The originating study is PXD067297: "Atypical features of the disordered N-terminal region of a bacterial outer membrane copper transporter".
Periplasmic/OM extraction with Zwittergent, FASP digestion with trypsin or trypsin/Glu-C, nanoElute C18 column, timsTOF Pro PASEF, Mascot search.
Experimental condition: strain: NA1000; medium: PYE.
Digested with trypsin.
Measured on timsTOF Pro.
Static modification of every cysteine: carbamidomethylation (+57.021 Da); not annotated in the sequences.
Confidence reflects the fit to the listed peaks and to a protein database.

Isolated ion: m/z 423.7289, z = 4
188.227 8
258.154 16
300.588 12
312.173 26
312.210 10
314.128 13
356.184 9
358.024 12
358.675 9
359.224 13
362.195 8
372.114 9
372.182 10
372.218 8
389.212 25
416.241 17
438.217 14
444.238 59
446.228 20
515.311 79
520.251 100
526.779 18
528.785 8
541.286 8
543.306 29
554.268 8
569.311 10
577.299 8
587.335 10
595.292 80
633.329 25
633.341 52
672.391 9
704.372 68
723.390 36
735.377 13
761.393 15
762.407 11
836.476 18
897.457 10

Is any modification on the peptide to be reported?
None.

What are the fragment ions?
312.173	y2 +HR
595.292	y5 +PGE
723.390	y6 +K
362.195	y6^2+
836.476	y7 +I
526.779	y9^2+ +SE
444.238	b4
543.306	b5 +V
359.224	a3
416.241	a4
515.311	a5

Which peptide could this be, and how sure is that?
  MRVGVPSEIKPGEHR	99%

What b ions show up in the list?
b4 and b5.

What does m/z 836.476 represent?
m/z 836.476 is due to y7, that is, the last 7 residues (IKPGEHR), charge 1+.